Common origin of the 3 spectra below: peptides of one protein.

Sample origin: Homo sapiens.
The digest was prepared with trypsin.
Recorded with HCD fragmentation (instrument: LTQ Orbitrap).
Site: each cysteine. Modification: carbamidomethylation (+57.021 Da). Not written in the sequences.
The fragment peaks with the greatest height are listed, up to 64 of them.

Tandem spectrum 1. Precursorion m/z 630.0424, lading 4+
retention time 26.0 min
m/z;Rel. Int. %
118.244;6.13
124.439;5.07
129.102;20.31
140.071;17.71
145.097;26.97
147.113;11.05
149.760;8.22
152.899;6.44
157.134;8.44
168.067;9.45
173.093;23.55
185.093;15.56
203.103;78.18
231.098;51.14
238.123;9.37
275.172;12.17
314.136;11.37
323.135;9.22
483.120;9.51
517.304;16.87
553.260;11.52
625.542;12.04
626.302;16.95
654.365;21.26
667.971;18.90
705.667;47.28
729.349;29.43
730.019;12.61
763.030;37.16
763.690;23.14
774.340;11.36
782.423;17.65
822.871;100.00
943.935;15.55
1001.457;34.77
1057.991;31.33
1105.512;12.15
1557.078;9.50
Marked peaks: 147.113 = y1 +K, 275.172 = y3 +GA, 517.304 = y5 +LE, 654.365 = y6 +H, 782.423 = y7 +Q, 1105.512 = y9 +CY, 553.260 = y9 2+, 774.340 = y13 2+, 822.871 = y14 2+ +P, 943.935 = y16 2+ +NK, 1001.457 = y17 2+ +D, 667.971 = y17 3+, 1057.991 = y18 2+ +L, 705.667 = y18 3+, 729.349 = y19 3+ +A, 763.030 = y20 3+ +T, 231.098 = b2 +TE, 129.102 = y1-H2O, 314.136 = b3-H2O, 203.103 = a2, 625.542 = precursor-H2O 4+, 145.097 = int(TA-CO), 173.093 = int(TA)
Likeliest peptide: TETALDNKPCGPQCYQHLEGAK, probability 0.99

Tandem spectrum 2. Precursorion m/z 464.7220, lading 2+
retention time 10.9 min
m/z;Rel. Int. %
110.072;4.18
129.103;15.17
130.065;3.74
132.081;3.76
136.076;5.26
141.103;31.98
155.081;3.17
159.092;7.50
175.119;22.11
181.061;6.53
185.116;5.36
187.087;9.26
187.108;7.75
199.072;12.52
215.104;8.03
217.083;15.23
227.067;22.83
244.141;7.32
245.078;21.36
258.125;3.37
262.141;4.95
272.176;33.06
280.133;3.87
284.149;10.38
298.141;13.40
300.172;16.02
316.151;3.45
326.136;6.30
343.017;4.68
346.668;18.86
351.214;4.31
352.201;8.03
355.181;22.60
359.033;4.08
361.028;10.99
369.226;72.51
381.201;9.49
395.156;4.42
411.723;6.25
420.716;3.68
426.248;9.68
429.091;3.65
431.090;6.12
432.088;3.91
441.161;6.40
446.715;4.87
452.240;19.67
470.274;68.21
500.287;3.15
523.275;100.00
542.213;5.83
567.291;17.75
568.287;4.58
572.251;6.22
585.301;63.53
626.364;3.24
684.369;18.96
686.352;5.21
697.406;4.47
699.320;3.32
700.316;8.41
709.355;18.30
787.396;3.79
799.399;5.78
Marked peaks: 175.119 = y1 +R, 272.176 = y2 +P, 369.226 = y3 +P, 470.274 = y4 +T, 585.301 = y5 +D, 684.369 = y6 +V, 799.399 = y7 +D, 245.078 = b2 +ED, 351.214 = y3-H2O, 352.201 = y3-NH3, 567.291 = y5-H2O, 284.149 = y5-H2O 2+, 227.067 = b2-H2O, 326.136 = b3-H2O, 441.161 = b4-H2O, 542.213 = b5-H2O, 217.083 = a2, 316.151 = a3, 187.108 = int(DV-CO), 215.104 = int(DV)
Likeliest peptide: EDVDTPPR, probability 0.99

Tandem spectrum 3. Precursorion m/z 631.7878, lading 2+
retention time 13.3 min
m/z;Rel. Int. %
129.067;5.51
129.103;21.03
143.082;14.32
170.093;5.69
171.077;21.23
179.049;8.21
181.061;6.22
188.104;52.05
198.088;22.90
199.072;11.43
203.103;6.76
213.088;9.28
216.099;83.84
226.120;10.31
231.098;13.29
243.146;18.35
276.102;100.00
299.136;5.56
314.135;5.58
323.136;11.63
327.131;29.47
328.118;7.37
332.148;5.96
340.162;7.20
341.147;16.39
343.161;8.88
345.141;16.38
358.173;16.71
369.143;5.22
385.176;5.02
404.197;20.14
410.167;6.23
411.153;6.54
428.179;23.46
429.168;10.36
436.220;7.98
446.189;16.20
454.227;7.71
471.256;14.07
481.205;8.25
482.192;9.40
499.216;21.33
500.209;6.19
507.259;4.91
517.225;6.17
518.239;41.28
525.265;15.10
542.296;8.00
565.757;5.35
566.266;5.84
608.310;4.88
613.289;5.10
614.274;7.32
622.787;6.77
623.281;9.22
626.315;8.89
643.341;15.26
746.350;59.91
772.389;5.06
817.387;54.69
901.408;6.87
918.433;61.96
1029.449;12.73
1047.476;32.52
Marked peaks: 179.049 = y1 +C, 276.102 = y2 +P, 404.197 = y3 +K, 518.239 = y4 +N, 746.350 = y6 +LD, 817.387 = y7 +A, 918.433 = y8 +T, 1047.476 = y9 +E, 216.099 = b2 +NT, 345.141 = b3 +E, 446.189 = b4 +T, 517.225 = b5 +A, 901.408 = y8-NH3, 565.757 = y10-H2O 2+, 198.088 = b2-H2O, 199.072 = b2-NH3, 327.131 = b3-H2O, 328.118 = b3-NH3, 428.179 = b4-H2O, 499.216 = b5-H2O, 613.289 = b6-NH3, 188.104 = a2, 622.787 = precursor-H2O 2+, 623.281 = precursor-NH3 2+, 203.103 = int(TE-CO), 213.088 = int(TE-H2O), 231.098 = int(TE), 243.146 = int(NK), 314.135 = int(TET-H2O), 332.148 = int(TET), 343.161 = int(LDN), 358.173 = int(DNK), 471.256 = int(LDNK)
Likeliest peptide: NTETALDNKPC, probability 0.99

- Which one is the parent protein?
  Histone-lysine N-methyltransferase EZH2 (EZH2, Q15910).

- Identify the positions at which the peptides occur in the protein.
  NTETALDNKPC (310-320), TETALDNKPCGPQCYQHLEGAK (311-332), EDVDTPPR (483-490).

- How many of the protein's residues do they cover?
  The peptides include 31 of the 746 residues of the protein (4%).